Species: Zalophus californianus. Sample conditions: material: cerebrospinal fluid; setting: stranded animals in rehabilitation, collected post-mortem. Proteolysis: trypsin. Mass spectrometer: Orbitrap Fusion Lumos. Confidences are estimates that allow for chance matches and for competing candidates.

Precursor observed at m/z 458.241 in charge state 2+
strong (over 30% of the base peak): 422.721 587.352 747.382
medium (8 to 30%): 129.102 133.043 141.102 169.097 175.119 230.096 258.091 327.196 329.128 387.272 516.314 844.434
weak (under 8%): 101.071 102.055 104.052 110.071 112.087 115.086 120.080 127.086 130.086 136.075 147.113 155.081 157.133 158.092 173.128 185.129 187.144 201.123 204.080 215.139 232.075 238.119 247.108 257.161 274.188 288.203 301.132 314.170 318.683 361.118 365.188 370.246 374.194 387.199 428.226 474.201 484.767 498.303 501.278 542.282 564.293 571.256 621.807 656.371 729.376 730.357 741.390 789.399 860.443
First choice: APC[Carbamidomethyl]AELVR
Confidence in the match: 0.99
PTMs: carbamidomethylation on C3 | Molecular formula: C38H66N12O12S | Bonds covered: 7 of 7 | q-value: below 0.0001 | Source protein: Insulin-like growth factor-binding protein 2 (IGFBP2, A0A6J2CXW3) | Position in protein: 77-84 | Precursor neutral mass: 914.467 Da | Order not shown by the fragments: none
Labelled peaks:
102.055 imm. E
112.087 imm. R-NH3
133.043 imm. C(cam)
141.102 a2
158.092 y1-NH3
169.097 b2
175.119 y1
204.080 internal C[Carbamidomethyl]A-CO
230.096 internal PC[Carbamidomethyl]-CO
232.075 internal C[Carbamidomethyl]A
257.161 y2-NH3
258.091 internal PC[Carbamidomethyl]
274.188 y2
301.132 a3
314.170 internal AEL
329.128 b3
361.118 internal C[Carbamidomethyl]AE
365.188 y6-H2O^2+
370.246 y3-NH3
374.194 y6^2+
387.272 y3
422.721 y7^2+
474.201 internal C[Carbamidomethyl]AEL
498.303 y4-H2O
516.314 y4
571.256 internal PC[Carbamidomethyl]AEL
587.352 y5
729.376 y6-H2O
730.357 y6-NH3
747.382 y6
844.434 y7